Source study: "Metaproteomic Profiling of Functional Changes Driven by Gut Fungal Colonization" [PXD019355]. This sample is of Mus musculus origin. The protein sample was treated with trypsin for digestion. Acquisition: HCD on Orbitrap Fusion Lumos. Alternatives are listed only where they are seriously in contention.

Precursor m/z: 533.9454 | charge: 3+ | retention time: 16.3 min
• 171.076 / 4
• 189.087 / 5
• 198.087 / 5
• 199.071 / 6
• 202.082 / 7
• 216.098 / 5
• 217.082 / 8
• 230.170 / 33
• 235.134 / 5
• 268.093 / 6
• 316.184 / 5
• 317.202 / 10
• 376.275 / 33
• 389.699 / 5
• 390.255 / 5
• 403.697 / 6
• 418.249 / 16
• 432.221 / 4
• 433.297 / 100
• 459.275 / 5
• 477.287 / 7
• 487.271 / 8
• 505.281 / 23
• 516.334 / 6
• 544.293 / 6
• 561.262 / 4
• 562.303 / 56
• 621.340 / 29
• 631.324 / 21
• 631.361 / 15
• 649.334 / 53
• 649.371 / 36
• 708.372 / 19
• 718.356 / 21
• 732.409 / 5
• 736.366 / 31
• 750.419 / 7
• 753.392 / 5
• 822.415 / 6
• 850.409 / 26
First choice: [TMT6plex]-STSGSSNTDTGK[TMT6plex], 0.99
PTMs: a TMT 6/10/11-plex tag on the N-terminus and a TMT 6/10/11-plex tag on K12
Theoretical neutral mass: 1598.8153 Da
Mass error: -0.6 ppm
Cleavages seen: 10 of 11
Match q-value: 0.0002
Protein: Non-selective voltage-gated ion channel VDAC2 (Vdac2, Q60930)
Precursor neutral mass: 1598.814 Da
Peptide ends: one end was not made by the enzyme
Annotation: {"int TS-H2O": 171.076, "int TS": 189.087, "int NT-H2O": 198.087, "int TD-H2O": 199.071, "int SN": 202.082, "int NT": 216.098, "int TD": 217.082, "cleaved tag": 230.170, "y4-H2O²⁺": 316.184, "b1": 317.202, "y1": 376.275, "a2": 390.255, "b2": 418.249, "y2": 433.297, "a3": 477.287, "b3-H2O": 487.271, "b3": 505.281, "y3-H2O": 516.334, "b4-H2O": 544.293, "b4": 562.303, "a5": 621.340, "b5-H2O": 631.324, "y4-H2O": 631.361, "b5": 649.334, "y4": 649.371, "a6": 708.372, "b6-H2O": 718.356, "y5-H2O": 732.409, "b6": 736.366, "y5": 750.419, "a7": 822.415, "b7": 850.409}